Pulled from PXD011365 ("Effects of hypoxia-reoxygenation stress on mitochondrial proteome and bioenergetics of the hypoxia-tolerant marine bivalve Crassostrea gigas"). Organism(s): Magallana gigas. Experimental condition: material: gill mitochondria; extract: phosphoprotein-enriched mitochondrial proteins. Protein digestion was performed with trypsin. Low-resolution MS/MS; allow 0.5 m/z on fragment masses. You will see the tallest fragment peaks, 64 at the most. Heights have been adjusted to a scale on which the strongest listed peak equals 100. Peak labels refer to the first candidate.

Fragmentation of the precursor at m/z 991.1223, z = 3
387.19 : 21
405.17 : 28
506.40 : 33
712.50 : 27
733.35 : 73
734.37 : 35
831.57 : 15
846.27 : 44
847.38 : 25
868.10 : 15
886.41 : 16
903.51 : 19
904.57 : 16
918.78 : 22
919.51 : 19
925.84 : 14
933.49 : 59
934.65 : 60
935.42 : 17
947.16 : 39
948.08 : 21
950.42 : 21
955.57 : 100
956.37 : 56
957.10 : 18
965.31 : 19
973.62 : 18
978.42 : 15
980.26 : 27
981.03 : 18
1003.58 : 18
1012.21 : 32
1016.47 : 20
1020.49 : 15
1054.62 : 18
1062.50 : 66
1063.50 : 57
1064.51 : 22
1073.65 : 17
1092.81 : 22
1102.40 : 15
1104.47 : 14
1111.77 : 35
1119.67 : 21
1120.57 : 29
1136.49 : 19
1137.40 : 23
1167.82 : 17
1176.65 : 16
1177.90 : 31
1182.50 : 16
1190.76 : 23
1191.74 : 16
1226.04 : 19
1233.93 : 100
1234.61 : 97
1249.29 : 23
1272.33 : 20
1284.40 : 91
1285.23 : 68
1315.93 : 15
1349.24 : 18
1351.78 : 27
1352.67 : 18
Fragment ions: 405.17 (y3 +EEK) | 506.40 (y4 +T) | 733.35 (y6 +NI) | 846.27 (y7 +L) | 933.49 (y8 +S) | 1062.50 (y9 +E) | 868.10 (y15²⁺) | 1190.76 (y20²⁺) | 1272.33 (y21²⁺ +Y) | 950.42 (b8) | 1136.49 (b9 +W) | 955.57 (b16²⁺) | 1233.93 (b21²⁺) | 1284.40 (b22²⁺ +T) | 387.19 (y3-H2O) | 1054.62 (b18-H2O²⁺) | 734.37 (y6 13C) | 847.38 (y7 13C)
Proposed sequence: VSELYDNEWTNAMENLESLNITEEK
Conf.: 99%
Modifications: none
Molecular formula: C127H195N31O49S
Matched intensity: 40%
Protein's organism: Magallana gigas
Measured neutral mass: 2970.345 Da